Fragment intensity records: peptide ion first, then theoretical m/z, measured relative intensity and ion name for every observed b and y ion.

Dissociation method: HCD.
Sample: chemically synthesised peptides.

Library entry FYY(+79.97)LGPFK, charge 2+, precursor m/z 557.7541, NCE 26
147.113	7	y1
294.181	2	y2
311.139	18	b2
391.234	9	y3
448.255	20	y4
484.220	18	y7^2
554.169	23	b3
561.340	21	y5
667.253	4	b4
724.274	4	b5
804.369	100	y6
821.327	1	b6
967.432	40	y7

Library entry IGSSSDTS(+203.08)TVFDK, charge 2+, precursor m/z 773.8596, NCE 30
147.113	19	y1
171.113	79	b2
258.145	27	b3
262.140	48	y2
409.208	100	y3
508.277	47	y4
547.236	21	b6
609.324	58	y5
899.436	47	y6

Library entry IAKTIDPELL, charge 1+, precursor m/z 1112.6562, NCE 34
185.128	17	b2
245.186	14	y2
313.223	35	b3
414.271	100	b4
471.281	50	y4
527.355	34	b5
586.308	7	y5
642.382	90	b6
868.477	18	b8
928.535	12	y8
981.562	14	b9
999.572	8	y9

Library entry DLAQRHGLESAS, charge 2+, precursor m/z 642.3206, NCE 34
106.050	6	y1
177.087	10	y2
229.118	32	b2
264.119	6	y3
300.155	12	b3
361.191	11	b6^2
389.701	65	b7^2
393.162	3	y4
428.214	1	b4
446.243	40	b8^2
492.746	4	y9^2
506.246	2	y5
510.765	100	b9^2
528.265	13	y10^2
554.281	80	b10^2
584.315	22	b5
584.807	11	y11^2
589.799	26	b11^2
700.326	6	y7
721.374	28	b6
778.395	18	b7
856.427	11	y8
891.480	18	b8
984.486	11	y9
1020.522	14	b9
1055.523	20	y10
1107.554	3	b10

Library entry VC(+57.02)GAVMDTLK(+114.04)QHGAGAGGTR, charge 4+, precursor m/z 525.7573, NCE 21
260.106	25	b2
385.199	5	y11^3
388.165	9	b4
390.210	5	y4
422.894	9	y12^3
456.226	12	y10^2
456.576	17	y13^3
487.233	19	b5
494.918	5	y14^3
518.268	7	y6
538.599	12	y15^3
571.621	7	y16^3
577.295	59	y11^2
595.289	8	b10^2
614.308	100	y18^3
618.274	6	b6
633.837	34	y12^2
646.327	9	y8
667.651	58	y19^3
684.361	23	y13^2
733.301	13	b7
741.874	39	y14^2
807.394	21	y15^2
834.348	8	b8

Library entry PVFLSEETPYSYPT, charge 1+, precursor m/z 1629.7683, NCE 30
197.128	34	b2
217.118	16	y2
344.197	100	b3
457.281	48	b4
544.313	27	b5
673.356	25	b6
727.330	45	y6
802.398	56	b7
903.446	90	b8
1000.499	18	b9

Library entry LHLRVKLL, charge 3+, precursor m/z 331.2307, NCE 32
132.102	64	y1
245.186	19	y2
251.150	100	b2
260.671	7	b4^2
314.729	4	y5^2
364.234	7	b3
371.271	14	y6^2
373.281	6	y3
374.253	56	b6^2
430.795	10	b7^2
439.800	66	y7^2
520.335	10	b4
619.404	7	b5
628.450	97	y5
741.535	63	y6
747.499	29	b6

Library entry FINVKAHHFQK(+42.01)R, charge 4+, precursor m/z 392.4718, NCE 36
175.119	24	y1
261.160	6	b2
337.205	9	b6^2
345.224	14	y2
375.203	5	b3
379.209	50	y5^2
398.228	2	y9^3
447.738	41	y6^2
473.283	41	y3
474.271	8	b4
483.257	21	y7^2
547.304	54	y8^2
547.798	31	b9^2
596.839	23	y9^2
620.352	100	y4
653.860	11	y10^2
757.410	88	y5
894.469	37	y6
965.506	26	y7
1093.601	8	y8
1094.589	4	b9

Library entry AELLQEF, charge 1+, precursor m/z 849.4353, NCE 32
166.086	30	y1
201.087	61	b2
295.129	3	y2
314.171	100	b3
423.187	9	y3
427.255	18	b4
555.314	6	b5
684.356	4	b6

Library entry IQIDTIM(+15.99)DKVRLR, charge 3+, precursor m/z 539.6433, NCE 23
242.150	30	b2
336.237	2	y5^2
355.234	3	b3
523.811	1	y8^2
574.334	6	y9^2
631.848	22	y10^2
688.390	100	y11^2
752.419	15	y12^2

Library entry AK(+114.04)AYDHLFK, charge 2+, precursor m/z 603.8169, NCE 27
147.113	12	y1
294.181	16	y2
314.182	20	b2
385.219	12	b3
400.688	4	b6^2
407.265	7	y3
457.230	6	b7^2
530.764	6	b8^2
544.324	13	y4
548.283	3	b4
568.298	22	y8^2
659.351	9	y5
663.310	6	b5
800.369	5	b6
822.414	27	y6
893.452	100	y7
913.453	14	b7
1060.521	17	b8

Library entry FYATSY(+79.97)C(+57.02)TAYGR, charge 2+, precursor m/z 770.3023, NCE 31
175.119	10	y1
232.140	27	y2
311.139	78	b2
382.176	18	b3
395.204	29	y3
466.241	23	y4
529.194	13	y8^2
567.289	20	y5
579.718	15	y9^2
615.236	6	y10^2
727.319	35	y6
970.349	40	y7
1057.381	88	y8
1158.429	100	y9
1229.466	100	y10
1392.529	2	y11